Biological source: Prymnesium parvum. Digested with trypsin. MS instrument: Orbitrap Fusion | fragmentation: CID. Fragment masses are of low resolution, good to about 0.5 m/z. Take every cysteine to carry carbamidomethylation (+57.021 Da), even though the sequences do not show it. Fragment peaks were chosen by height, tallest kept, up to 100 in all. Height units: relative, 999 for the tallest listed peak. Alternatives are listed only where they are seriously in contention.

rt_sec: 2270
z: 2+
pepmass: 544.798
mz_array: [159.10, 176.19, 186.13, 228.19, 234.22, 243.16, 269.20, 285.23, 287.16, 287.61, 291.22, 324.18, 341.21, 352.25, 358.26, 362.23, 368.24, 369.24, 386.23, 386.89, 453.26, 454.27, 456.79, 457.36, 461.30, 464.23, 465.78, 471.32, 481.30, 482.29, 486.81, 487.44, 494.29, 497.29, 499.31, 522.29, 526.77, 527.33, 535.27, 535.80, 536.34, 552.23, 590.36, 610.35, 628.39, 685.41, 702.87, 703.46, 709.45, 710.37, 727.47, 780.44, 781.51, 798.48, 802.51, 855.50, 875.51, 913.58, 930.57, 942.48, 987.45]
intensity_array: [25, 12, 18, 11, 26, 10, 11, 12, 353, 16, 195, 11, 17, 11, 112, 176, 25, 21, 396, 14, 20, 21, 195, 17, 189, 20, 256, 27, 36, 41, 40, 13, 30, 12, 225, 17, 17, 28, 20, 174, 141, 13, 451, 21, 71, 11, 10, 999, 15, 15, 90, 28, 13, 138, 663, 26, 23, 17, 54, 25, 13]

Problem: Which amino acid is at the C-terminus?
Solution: Residue: lysine (K).

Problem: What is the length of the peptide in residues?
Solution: 11 residues in total.

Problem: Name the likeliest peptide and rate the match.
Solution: TGQVLEVAGSK [almost certain, 99%]

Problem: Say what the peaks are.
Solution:
b2	159.10
y2	234.22
b3	287.16
y3	291.22
a4	358.26
y4	362.23
b4-H2O	368.24
b4	386.23
y9-H2O(2+)	456.79
y5	461.30
y9(2+)	465.78
a5	471.32
b5-H2O	481.30
b5-NH3	482.29
y10(2+)	494.29
b5	499.31
precursor-H2O(2+)	535.80
y6	590.36
b6-H2O	610.35
b6	628.39
y7	703.46
b7	727.47
b8-H2O	780.44
b8	798.48
y8	802.51
b9	855.50
y9	930.57
b10	942.48

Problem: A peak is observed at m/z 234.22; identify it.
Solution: Peak at m/z 234.22, assigned y2: the last 2 residues (SK), charge 1+.

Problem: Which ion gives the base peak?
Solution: m/z 703.46 is due to y7, that is, the last 7 residues (LEVAGSK), charge 1+.

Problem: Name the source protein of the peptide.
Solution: Vacuolar proton pump subunit B (AB1Y20_020079, A0AB34JWJ6), residues 58 to 68.